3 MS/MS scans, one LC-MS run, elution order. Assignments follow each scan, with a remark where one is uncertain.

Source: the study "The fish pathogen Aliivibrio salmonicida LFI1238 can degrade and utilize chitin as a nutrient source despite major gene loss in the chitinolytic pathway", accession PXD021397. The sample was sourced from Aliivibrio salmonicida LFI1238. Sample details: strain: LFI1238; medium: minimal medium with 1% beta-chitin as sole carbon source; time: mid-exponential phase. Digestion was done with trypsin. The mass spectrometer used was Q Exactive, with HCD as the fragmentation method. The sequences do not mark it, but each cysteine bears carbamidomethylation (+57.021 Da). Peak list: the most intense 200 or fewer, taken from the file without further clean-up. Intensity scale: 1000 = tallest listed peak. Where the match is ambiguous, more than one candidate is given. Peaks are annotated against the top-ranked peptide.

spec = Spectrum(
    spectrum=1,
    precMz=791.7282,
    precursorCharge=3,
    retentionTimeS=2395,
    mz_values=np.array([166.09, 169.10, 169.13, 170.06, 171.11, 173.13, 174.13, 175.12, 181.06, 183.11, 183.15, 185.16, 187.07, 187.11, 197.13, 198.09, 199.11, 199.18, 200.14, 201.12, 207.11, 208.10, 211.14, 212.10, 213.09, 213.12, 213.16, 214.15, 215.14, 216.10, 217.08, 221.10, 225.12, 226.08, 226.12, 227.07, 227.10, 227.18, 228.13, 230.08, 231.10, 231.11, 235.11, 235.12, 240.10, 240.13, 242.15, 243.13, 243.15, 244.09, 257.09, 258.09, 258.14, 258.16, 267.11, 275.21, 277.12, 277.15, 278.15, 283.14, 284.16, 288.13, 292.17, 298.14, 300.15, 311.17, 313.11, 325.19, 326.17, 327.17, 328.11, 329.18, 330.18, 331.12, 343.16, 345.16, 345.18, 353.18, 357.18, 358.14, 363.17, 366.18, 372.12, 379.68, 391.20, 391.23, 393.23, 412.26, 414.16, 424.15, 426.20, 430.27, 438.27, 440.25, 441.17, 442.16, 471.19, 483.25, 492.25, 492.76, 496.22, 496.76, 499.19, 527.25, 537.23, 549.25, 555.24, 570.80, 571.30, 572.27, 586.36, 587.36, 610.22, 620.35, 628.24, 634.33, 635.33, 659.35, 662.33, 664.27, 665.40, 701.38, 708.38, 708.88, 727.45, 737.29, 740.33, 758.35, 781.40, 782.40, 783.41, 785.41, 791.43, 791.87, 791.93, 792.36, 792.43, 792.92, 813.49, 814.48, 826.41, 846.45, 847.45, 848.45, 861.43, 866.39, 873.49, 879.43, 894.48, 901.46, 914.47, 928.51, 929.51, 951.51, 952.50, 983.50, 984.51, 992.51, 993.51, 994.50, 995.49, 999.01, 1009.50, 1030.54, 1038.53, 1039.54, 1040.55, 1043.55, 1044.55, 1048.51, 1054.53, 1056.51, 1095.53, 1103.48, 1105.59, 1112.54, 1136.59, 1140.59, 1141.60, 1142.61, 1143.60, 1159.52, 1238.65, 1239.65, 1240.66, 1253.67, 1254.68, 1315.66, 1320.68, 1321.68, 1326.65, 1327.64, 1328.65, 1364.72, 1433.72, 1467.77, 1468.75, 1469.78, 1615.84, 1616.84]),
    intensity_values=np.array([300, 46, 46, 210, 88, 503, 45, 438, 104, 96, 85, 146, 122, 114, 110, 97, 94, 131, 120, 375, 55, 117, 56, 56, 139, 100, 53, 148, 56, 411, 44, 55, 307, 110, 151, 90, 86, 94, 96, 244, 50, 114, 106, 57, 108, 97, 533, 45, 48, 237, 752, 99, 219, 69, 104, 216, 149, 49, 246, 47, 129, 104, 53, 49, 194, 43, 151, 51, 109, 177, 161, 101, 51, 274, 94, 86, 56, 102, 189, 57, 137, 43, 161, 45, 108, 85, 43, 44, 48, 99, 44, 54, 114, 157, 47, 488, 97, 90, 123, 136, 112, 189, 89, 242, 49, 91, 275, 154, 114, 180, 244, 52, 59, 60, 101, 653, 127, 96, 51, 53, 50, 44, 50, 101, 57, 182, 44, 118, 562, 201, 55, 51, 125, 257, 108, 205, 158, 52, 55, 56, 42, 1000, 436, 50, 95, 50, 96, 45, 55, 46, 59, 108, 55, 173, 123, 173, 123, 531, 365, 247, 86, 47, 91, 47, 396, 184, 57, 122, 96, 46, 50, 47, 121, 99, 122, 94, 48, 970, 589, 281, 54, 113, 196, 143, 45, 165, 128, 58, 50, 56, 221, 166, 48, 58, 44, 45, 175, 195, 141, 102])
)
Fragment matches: none made
Hits: not identified

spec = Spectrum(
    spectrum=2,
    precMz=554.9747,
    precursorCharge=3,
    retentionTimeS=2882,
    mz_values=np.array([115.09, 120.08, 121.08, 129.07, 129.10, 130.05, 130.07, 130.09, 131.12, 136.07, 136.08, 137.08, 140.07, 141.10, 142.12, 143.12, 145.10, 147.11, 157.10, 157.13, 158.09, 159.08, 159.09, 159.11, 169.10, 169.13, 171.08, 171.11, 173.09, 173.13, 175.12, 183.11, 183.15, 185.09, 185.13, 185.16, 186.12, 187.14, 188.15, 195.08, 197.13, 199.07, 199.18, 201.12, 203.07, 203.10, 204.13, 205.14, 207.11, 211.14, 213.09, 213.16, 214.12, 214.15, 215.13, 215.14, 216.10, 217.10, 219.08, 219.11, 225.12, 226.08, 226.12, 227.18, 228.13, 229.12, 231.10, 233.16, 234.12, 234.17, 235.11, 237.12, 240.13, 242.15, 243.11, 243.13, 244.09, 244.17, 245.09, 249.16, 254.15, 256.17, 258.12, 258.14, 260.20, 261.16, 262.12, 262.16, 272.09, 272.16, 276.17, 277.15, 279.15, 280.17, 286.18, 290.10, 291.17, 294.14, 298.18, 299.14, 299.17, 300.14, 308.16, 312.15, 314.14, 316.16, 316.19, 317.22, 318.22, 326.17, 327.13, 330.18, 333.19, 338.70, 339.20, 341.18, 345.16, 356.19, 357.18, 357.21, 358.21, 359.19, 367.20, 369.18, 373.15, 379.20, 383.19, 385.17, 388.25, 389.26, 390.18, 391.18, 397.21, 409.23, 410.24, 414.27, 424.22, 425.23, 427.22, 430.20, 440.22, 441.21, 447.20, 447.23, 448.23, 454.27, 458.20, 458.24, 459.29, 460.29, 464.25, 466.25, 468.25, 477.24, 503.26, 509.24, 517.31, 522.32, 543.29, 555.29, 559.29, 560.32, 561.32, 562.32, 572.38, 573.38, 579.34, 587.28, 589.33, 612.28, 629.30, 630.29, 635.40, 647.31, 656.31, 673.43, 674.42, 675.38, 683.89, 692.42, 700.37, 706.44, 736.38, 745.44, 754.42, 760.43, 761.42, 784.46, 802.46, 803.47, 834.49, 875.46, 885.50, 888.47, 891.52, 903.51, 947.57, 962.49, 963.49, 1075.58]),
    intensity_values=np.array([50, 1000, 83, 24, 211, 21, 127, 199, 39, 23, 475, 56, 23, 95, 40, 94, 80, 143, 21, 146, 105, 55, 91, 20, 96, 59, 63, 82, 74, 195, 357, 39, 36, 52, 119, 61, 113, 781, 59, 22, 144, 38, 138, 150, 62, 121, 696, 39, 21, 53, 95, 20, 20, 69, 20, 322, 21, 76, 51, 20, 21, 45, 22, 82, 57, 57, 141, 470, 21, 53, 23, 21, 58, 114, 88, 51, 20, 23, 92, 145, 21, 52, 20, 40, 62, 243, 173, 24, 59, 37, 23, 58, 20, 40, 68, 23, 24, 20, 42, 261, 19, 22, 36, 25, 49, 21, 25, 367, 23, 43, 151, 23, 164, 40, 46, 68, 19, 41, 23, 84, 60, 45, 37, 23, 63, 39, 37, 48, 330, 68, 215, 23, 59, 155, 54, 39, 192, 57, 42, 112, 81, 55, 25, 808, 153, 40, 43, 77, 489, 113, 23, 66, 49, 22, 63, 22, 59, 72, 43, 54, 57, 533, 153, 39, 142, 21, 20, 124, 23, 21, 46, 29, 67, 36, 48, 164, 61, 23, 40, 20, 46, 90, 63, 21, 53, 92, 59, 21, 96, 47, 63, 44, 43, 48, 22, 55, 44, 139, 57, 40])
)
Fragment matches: none made
Hits: not identified

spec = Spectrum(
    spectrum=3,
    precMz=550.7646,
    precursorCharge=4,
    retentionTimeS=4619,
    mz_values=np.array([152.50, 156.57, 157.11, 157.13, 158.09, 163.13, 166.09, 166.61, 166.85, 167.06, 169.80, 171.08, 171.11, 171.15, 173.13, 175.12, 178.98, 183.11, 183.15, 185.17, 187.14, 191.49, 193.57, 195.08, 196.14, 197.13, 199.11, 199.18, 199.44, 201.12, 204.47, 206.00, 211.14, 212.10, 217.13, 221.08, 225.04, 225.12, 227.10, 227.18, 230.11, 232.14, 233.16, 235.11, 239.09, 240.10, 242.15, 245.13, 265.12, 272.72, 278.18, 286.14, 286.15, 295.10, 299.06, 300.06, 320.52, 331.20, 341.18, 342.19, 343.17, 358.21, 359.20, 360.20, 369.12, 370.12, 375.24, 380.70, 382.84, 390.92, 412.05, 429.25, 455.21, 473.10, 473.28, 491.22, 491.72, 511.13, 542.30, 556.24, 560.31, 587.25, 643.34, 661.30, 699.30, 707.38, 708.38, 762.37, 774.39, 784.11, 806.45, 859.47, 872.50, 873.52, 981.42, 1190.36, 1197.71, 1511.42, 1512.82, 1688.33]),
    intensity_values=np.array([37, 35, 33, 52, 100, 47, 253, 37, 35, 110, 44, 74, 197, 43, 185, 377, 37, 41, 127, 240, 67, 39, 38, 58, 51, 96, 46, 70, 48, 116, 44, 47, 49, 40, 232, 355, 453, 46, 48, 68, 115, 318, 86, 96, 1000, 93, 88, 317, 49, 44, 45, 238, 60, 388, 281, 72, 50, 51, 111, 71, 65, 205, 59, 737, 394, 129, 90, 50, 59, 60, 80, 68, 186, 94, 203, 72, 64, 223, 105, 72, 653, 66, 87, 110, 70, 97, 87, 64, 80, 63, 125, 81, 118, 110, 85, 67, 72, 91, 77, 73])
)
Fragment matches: none made
Hits: unidentified